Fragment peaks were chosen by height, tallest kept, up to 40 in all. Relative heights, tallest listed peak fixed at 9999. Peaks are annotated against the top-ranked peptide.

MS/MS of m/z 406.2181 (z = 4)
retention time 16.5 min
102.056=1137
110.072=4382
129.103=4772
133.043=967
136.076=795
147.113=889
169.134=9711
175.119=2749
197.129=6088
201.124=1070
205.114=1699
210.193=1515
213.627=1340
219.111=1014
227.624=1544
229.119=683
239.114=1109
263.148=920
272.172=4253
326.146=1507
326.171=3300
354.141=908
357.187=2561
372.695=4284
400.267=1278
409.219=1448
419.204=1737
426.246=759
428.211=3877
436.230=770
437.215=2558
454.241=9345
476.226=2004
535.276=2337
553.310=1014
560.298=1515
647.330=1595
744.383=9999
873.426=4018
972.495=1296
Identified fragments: imm E at 102.056, imm H at 110.072, imm C(cam) at 133.043, VP-28 internal at 169.134, y1 at 175.119, VP internal at 197.129, VE-28 internal at 201.124, b4-17^2 at 219.111, b4^2 at 227.624, VE internal at 229.119, TH internal at 239.114, y2 at 272.172, STH internal at 326.146, PVE internal at 326.171, y9^3 at 357.187, y6^2 at 372.695, y3 at 400.267, a4 at 426.246, y7-18^2 at 428.211, b4-18 at 436.230, y7^2 at 437.215, b4 at 454.241, y9^2 at 535.276, b5 at 553.310, y4 at 560.298, y5 at 647.330, y6 at 744.383, y7 at 873.426, y8 at 972.495
Matches: {"KSTHVPVEPSC(+57.02)KPR": "99%"}
Mods: carbamidomethylation on C11
Molecular formula: C69H116N22O21S
Monoisotopic mass: 1620.8406 Da
Error: +1.7 ppm
Share of listed intensity explained: 83%
Source protein: GON domain-containing protein (A0A1I8G1P9)
Residues: 2500-2513
Organism: Macrostomum lignano
Measured neutral mass: 1620.843 Da
Order taken from the database: K1-H4

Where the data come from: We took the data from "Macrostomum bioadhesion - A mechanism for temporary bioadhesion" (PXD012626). The sample originates from Macrostomum lignano. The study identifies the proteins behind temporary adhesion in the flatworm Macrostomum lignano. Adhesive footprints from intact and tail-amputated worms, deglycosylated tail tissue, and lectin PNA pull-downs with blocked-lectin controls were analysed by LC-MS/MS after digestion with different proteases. Enzyme: trypsin. Instrument = Q Exactive; fragmentation = HCD.